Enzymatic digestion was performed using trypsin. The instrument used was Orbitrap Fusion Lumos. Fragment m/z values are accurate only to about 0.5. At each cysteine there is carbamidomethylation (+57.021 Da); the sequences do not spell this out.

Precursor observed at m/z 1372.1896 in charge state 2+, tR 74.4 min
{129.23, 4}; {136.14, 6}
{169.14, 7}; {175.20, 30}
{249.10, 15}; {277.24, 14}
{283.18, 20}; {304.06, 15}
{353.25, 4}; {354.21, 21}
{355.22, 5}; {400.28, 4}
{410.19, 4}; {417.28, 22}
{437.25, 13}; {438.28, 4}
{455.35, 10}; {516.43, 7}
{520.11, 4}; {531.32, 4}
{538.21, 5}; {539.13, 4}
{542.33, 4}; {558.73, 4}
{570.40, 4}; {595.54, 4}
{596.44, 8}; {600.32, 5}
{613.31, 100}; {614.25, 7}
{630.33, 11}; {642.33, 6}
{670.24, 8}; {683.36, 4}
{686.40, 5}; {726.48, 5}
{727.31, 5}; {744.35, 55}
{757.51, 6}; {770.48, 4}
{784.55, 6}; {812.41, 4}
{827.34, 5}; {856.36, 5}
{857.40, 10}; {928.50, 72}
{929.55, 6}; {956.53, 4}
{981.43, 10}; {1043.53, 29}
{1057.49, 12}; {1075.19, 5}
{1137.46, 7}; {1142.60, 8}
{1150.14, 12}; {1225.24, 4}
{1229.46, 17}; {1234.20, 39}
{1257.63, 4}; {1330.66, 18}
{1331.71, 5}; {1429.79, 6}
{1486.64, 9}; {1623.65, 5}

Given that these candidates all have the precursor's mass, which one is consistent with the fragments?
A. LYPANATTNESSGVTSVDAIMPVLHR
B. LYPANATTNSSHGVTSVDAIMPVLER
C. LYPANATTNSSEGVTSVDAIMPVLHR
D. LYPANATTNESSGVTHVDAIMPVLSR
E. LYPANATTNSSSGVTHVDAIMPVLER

Chosen: B (LYPANATTNSSHGVTSVDAIMPVLER).

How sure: 0.99
Ions assigned:
136.14  Y immonium
175.20  y1
249.10  a2
277.24  b2
304.06  y2
400.28  y3-NH3
417.28  y3
516.43  y4
531.32  a5
542.33  b5-NH3
596.44  y5-NH3
613.31  y5
614.25  y5 13C
630.33  b6
726.48  y6-H2O
744.35  y6
812.41  y15^2+
857.40  y7
928.50  y8
956.53  y18^2+
1043.53  y9
1057.49  y20^2+
1142.60  y10
1150.14  y22^2+
1229.46  y11 or a12
1234.20  y24^2+
1257.63  b12
1330.66  y12
1331.71  y12 13C
1429.79  y13
1486.64  y14
1623.65  y15